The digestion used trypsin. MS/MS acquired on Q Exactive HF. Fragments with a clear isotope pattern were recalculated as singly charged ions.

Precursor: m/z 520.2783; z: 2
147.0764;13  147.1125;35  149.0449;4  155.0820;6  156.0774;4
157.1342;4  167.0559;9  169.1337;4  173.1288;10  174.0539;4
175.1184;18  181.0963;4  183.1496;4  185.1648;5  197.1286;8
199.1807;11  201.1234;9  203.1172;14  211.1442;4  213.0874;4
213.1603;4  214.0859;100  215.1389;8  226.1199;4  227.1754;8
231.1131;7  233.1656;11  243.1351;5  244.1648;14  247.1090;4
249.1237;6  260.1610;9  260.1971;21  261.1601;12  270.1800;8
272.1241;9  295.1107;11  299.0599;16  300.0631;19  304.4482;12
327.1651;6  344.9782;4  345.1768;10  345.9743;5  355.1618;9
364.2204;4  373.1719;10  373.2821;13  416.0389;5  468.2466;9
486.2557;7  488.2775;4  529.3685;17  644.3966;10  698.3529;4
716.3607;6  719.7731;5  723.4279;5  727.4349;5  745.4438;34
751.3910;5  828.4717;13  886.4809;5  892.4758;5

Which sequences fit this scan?
FM[Oxidation]TDGVLLK
Estimated confidence: 99%

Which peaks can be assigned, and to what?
{"y1": 147.1125, "b2-CH4SO": 231.1131, "y2": 260.1971, "int(GVL)": 270.1800, "int(DGV)": 272.1241, "b2": 295.1107, "y7-H2O^2+": 364.2204, "int(TDGV)": 373.1719, "y3": 373.2821, "p-CH4SO^2+": 488.2775, "y5": 529.3685, "y6": 644.3966, "b7-CH4SO": 716.3607, "y7-H2O": 727.4349, "y7": 745.4438, "y8": 892.4758}

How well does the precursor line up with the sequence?
The error is +0.1 ppm relative to the theoretical m/z of 520.2783.

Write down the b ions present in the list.
b2.

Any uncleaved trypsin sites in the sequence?
Zero missed sites.

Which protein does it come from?
Probable ATP-dependent RNA helicase DHX37 (DHX37, Q8IY37), residues 347 to 355.